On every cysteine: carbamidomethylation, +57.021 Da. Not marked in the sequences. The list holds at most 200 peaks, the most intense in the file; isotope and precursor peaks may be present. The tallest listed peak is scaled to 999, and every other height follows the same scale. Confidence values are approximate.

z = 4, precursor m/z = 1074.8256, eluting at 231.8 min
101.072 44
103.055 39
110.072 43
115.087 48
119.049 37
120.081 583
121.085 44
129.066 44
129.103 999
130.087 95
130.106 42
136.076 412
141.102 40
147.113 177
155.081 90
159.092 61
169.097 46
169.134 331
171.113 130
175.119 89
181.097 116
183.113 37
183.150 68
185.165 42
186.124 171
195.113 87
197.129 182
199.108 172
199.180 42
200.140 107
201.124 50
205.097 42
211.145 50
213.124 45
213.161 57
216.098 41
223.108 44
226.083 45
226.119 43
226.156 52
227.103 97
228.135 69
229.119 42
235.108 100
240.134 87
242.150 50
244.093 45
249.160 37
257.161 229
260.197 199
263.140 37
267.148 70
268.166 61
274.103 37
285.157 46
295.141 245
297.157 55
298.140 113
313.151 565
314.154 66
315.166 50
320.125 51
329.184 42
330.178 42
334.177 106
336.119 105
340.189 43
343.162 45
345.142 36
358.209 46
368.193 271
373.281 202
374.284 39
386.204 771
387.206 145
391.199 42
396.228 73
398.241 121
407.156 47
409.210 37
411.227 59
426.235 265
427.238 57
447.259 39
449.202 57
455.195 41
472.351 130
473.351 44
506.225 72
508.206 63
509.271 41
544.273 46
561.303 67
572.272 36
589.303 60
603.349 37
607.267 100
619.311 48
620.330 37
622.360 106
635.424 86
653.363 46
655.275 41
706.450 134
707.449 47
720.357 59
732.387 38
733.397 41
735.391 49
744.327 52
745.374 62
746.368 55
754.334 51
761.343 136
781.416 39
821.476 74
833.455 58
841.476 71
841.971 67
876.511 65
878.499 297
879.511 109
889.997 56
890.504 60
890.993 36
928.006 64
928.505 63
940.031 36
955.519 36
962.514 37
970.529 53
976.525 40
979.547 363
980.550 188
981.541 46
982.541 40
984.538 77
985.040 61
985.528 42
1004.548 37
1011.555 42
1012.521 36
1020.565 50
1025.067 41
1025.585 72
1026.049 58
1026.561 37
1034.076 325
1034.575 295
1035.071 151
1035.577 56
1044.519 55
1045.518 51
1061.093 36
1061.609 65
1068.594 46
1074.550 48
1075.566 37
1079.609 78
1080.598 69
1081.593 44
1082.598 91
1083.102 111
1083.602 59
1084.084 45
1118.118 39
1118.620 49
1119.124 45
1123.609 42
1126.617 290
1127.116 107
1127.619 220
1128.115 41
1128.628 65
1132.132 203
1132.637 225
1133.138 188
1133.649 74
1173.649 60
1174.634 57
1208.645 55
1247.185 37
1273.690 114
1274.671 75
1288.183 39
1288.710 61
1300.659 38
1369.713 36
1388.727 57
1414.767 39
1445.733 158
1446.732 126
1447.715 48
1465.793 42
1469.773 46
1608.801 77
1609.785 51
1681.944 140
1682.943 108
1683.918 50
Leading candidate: AGKEPGLQIWRVEKFDLVPVPTNLYGDFFTGDAYVILK, probability 99%
Elemental formula: C204H307N47O55; Precursor mass error: +1.4 ppm; Share of listed intensity explained: 70%; Backbone bonds with an ion: 24 of 37; Species: Homo sapiens
Peak assignments:
101.072: a2
120.081: imm F
121.085: imm F M+1
129.066: b2
129.103: y1-18
130.087: y1-17
130.106: y1-18 M+1
136.076: imm Y
147.113: y1
155.081: int. PG
159.092: imm W
169.134: int. VP-28
171.113: int. GL
181.097: int. PT-18
185.165: int. LV-28
186.124: int. GK
197.129: int. VP
199.108: int. PT
200.140: int. NL-28
201.124: int. VE-28
213.161: int. LV
216.098: int. TN
227.103: int. EP
228.135: int. NL
229.119: int. VE
235.108: int. AY
240.134: b3-17
242.150: int. LQ
244.093: int. GDA
257.161: b3
260.197: y2
263.140: int. YV
268.166: int. PGL
274.103: int. TGD
295.141: int. PTN-18
297.157: int. GKE-18
313.151: int. PTN
314.154: int. PTN M+1
315.166: int. GKE
320.125: int. GDF
329.184: int. TNL
334.177: int. LYG
336.119: int. YGD
345.142: int. TGDA
358.209: a4
368.193: b4-18
373.281: y3
374.284: y3 M+1
386.204: b4
387.206: b4 M+1
391.199: int. KFD
407.156: int. GDAY
426.235: int. PTNL
427.238: int. PTNL M+1
447.259: int. AYVI
449.202: int. LYGD
472.351: y4
473.351: y4 M+1
509.271: int. PVPTN
589.303: int. PTNLY
622.360: int. PVPTNL
653.363: b7
706.450: y6
707.449: y6 M+1
781.416: b8
821.476: y7
878.499: y8
928.006: b16^2
928.505: b16^2 M+1
962.514: y9-17
979.547: y9
980.550: y9 M+1
984.538: b17^2
985.040: b17^2 M+1
1025.067: b18-18^2
1034.076: b18^2
1034.575: b18^2 M+1
1035.071: b18^2 M+2
1035.577: b18^2 M+3
1080.598: b10
1081.593: b10 M+1
1082.598: b19^2
1083.102: b19^2 M+1
1083.602: b19^2 M+2
1123.609: b20-17^2
1126.617: y10
1127.619: y10 M+1
1128.628: y10 M+2
1132.132: b20^2
1132.637: b20^2 M+1
1133.138: b20^2 M+2
1133.649: b20^2 M+3
1273.690: y11
1388.727: y12
1445.733: y13
1446.732: y13 M+1
1608.801: y14

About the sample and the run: The specimen is from Homo sapiens. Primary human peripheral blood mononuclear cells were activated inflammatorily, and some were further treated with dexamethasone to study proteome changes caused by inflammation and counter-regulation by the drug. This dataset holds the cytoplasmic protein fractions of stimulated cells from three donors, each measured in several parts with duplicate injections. The sample: material: peripheral blood mononuclear cells; treatment: inflammatory stimulation; extract: cytoplasmic protein fraction; method: Q Exactive, shotgun LC-MS/MS. The protease here was trypsin. Fragmentation type: HCD.